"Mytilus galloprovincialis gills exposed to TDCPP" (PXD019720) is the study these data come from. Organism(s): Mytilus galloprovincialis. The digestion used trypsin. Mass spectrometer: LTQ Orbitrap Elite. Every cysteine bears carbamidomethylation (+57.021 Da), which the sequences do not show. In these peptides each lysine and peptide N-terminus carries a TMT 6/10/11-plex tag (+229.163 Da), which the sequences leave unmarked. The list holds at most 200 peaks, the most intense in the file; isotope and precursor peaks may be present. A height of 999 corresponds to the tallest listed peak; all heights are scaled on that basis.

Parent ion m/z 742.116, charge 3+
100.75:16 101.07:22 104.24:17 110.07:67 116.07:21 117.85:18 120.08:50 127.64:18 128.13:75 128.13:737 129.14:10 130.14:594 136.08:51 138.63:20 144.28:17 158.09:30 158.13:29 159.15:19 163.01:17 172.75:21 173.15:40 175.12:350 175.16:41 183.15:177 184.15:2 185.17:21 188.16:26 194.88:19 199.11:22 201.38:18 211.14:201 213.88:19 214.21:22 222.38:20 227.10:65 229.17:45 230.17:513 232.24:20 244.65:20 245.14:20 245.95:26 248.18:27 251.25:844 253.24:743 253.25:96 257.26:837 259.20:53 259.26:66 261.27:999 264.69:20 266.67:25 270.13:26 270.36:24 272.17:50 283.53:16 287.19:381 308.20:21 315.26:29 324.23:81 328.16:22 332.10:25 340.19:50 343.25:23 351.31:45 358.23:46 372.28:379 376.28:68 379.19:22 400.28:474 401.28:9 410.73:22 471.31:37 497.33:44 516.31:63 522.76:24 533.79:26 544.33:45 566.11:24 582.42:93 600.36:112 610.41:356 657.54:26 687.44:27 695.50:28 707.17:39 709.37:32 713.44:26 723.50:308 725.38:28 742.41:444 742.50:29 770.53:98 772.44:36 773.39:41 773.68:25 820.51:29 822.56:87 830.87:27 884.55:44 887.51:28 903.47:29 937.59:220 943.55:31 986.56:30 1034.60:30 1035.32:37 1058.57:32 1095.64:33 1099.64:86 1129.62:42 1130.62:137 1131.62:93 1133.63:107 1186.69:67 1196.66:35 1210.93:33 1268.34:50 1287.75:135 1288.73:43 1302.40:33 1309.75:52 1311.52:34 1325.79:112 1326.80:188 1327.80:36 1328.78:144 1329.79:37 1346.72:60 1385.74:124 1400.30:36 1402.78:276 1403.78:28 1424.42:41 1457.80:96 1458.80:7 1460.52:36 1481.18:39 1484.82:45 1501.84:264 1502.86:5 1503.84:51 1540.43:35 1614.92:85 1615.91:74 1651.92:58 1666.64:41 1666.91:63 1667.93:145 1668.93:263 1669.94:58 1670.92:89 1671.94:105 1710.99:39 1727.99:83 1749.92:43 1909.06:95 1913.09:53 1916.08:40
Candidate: GLPLLVDTSKPEIVER (very high)
Elemental formula: C95[13C]8H176N22[15N]2O29; Calculated monoisotopic mass: 2223.3244 Da; Matched intensity: 39%; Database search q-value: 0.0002; Protein: A-kinase anchor protein 2 C-terminal domain-containing protein (MGAL_10B064131, A0A8B6H5M6); Position in protein: 1133-1148; Neutral mass: 2223.326 Da; Stretches of unproven order: S9-E12, I13-E15
Ions assigned:
128.13: tag reporter
128.13: tag reporter
129.14: tag reporter
130.14: tag reporter
158.09: y1-NH3
175.12: y1
230.17: whole tag
259.20: a1
287.19: b1
324.23: internal-LPL
340.19: internal-PEI
372.28: a2
400.28: b2
401.28: b2 isotope
497.33: b3
516.31: y4
582.42: a4
610.41: b4
695.50: a5
723.50: b5
725.38: y6-NH3
822.56: b6
937.59: b7
1186.69: y8
1287.75: y9
1385.74: y10-NH3
1402.78: y10
1403.78: y10 isotope
1484.82: y11-NH3
1501.84: y11
1502.86: y11 isotope
1614.92: y12
1615.91: y12 isotope
1710.99: y13-NH3